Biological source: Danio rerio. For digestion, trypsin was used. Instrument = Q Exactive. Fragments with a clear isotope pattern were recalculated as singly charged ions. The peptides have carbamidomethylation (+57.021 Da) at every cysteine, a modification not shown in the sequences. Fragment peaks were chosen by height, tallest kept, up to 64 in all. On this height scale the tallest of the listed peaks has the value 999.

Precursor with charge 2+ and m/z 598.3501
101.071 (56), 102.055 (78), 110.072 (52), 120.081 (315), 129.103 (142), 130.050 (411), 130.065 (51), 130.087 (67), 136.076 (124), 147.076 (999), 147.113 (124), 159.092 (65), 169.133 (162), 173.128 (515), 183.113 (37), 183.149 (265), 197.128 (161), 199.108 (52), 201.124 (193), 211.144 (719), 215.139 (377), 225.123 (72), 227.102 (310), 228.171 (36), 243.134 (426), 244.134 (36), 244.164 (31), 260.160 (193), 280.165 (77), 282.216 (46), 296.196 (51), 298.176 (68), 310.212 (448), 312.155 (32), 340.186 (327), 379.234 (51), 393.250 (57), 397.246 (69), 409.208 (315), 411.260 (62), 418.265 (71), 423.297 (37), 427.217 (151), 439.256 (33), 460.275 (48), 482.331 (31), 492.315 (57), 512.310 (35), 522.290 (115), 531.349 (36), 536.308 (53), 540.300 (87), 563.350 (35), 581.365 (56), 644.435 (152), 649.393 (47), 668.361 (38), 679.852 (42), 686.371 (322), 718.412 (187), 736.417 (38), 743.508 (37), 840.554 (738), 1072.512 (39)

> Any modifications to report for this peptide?
The answer is no.

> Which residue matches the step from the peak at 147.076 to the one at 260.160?
The spacing comes out at 113.084. That corresponds to leucine or isoleucine (L/I), residue mass 113.084.

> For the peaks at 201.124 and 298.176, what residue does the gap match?
The spacing of 97.052 matches proline (P), whose residue mass is 97.053.

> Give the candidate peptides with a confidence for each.
SIPLVPELSLQ
ID confidence: confident
Alternative assignments: -

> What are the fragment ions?
immonium Q: 101.071
immonium E: 102.055
y1-NH3: 130.050
y1: 147.076
a2: 173.128
b2-H2O: 183.113
b2: 201.124
y2-NH3: 243.134
y2: 260.160
b3-H2O: 280.165
b3: 298.176
internal PLV: 310.212
internal PEL: 340.186
b4-H2O: 393.250
b4: 411.260
internal IPLV: 423.297
internal PELS: 427.217
internal LVPE: 439.256
y4: 460.275
b5-H2O: 492.315
internal PLVPE: 536.308
internal PELSL: 540.300
internal PLVPEL: 649.393
y6-H2O: 668.361
y6: 686.371
b7-H2O: 718.412
b7: 736.417